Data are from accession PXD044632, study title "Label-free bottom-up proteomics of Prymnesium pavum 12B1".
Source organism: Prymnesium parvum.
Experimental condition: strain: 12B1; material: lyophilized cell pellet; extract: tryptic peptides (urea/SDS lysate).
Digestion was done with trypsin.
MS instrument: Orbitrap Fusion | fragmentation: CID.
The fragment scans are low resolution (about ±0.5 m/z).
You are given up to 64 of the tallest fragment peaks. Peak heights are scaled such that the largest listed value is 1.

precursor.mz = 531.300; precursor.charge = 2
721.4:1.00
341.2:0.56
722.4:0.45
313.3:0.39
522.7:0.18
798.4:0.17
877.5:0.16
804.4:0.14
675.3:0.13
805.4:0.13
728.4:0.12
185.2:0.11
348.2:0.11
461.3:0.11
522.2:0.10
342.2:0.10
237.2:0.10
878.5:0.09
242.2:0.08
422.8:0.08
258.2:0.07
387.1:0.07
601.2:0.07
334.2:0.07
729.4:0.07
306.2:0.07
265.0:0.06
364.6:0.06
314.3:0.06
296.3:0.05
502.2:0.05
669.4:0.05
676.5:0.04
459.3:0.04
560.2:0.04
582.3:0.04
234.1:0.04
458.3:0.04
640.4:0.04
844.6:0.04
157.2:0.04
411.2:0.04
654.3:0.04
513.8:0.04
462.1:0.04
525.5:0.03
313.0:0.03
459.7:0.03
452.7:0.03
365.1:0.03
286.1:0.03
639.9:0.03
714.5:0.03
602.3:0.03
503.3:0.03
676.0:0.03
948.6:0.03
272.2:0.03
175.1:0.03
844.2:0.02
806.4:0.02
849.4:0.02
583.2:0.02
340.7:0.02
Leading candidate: LAGVPSTFAAK, 0.99
Modifications: none
Backbone bonds with an ion: 6 of 10
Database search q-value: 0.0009
Taxon: Prymnesium parvum
Precursor neutral mass: 1060.585 Da
Residues the ladder does not order: P5-S6, T7-A9, A10-K11
Peaks accounted for: {"a2": 157.2, "b2": 185.2, "b3": 242.2, "y3-NH3": 272.2, "b4": 341.2, "precursor-H2O++": 522.2, "b6": 525.5, "y7": 721.4, "y7 iso1": 722.4, "b9": 844.6, "y9": 877.5, "y9 iso1": 878.5, "y10": 948.6}